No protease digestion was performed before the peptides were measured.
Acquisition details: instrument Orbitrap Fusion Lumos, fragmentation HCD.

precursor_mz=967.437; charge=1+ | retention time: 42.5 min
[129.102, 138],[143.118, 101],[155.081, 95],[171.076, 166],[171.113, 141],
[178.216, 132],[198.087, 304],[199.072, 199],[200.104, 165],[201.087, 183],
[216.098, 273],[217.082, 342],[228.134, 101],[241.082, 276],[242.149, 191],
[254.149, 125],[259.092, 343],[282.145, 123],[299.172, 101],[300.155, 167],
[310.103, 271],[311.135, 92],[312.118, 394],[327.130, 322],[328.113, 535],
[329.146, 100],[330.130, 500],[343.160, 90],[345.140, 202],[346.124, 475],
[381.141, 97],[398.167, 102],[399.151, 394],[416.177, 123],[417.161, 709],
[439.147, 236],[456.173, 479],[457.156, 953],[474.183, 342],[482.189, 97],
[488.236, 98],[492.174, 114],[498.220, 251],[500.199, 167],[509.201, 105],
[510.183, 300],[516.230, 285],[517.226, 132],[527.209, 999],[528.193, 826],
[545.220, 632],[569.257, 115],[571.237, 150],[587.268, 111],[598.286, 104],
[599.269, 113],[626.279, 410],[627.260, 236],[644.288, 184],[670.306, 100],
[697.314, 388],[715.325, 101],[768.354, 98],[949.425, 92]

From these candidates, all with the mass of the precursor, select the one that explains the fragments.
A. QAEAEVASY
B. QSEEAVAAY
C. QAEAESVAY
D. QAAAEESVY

The peptide is QSEEAVAAY (B).

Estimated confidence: 0.99
What each peak is: b2 = 216.098, b3 = 345.140, b4 = 474.183, b5 = 545.220, b6 = 644.288, b7 = 715.325, b4-H2O = 456.173, b4-NH3 = 457.156, b5-H2O = 527.209, b5-NH3 = 528.193, b6-H2O = 626.279, b6-NH3 = 627.260, b7-H2O = 697.314, b8-H2O = 768.354, a5 = 517.226, parent-H2O = 949.425, internal AVA = 242.149, internal EAV-H2O = 282.145, internal EAV = 300.155, internal EEA-H2O = 312.118, internal SEE-H2O = 328.113, internal EEA = 330.130, internal SEE = 346.124, internal SEEA = 417.161